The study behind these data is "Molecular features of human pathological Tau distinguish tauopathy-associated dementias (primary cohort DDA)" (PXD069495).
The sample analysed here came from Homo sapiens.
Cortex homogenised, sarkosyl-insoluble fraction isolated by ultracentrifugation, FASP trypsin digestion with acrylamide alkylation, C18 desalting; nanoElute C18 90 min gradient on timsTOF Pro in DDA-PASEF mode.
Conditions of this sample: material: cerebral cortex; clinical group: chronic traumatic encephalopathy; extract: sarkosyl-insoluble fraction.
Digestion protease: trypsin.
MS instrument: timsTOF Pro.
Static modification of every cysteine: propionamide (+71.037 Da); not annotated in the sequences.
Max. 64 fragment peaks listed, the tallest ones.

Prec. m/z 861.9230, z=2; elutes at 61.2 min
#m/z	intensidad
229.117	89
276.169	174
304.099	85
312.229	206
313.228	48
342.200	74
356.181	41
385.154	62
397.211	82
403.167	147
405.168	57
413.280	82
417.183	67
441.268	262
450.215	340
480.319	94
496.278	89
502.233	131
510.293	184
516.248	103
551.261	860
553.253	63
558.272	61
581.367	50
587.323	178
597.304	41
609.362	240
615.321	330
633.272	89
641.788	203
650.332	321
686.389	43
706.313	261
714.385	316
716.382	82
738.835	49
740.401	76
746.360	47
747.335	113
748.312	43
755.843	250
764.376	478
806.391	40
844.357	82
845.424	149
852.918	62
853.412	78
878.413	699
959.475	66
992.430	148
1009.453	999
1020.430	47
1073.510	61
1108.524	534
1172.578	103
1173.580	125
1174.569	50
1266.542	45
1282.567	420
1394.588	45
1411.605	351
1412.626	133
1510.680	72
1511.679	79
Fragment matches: 1009.453 [y(8)+], 551.261 [y(4)+], 878.413 [y(7)+], 1108.524 [y(9)+], 764.376 [y(6)+], 1282.567 [y(10)+], 1411.605 [y(11)+], 450.215 [y(3)+], 615.321 [b(5)+], 650.332 [y(5)+], 714.385 [b(6)+], 441.268 [b(4)+], 706.313 [y(11)++], 755.843 [y(12)++], 312.229 [b(3)+], 641.788 [y(10)++], 587.323 [a(5)+], 276.169 [y(2)+], 845.424 [b(7)+], 992.430 [y(8)-NH3+], 403.167 [int. VEC], 502.233 [int. VVEC], 1173.580 [b(10)+ 13C], 747.335 [y(6)-NH3+], 1172.578 [b(10)+], 633.272 [y(10)-NH3++], 229.117 [int. VE], 1511.679 [y(12)+ 13C], 853.412 [parent-NH3++], 1510.680 [y(12)+], 959.475 [b(8)+], 385.154 [int. VEC-H2O], 852.918 [parent-H2O++], 1073.510 [b(9)+], 746.360 [y(6)-H2O+], 1394.588 [y(11)-NH3+], 686.389 [a(6)+], 597.304 [b(5)-H2O+]
Sequence: LVVECVMNNVTCTR (prob. 99%)
Formula: C70H123N21O23S3; Monoisotopic mass: 1721.8263 Da; Precursor error: +3.0 ppm; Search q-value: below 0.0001; Protein's organism: Homo sapiens; Observed mass: 1721.831 Da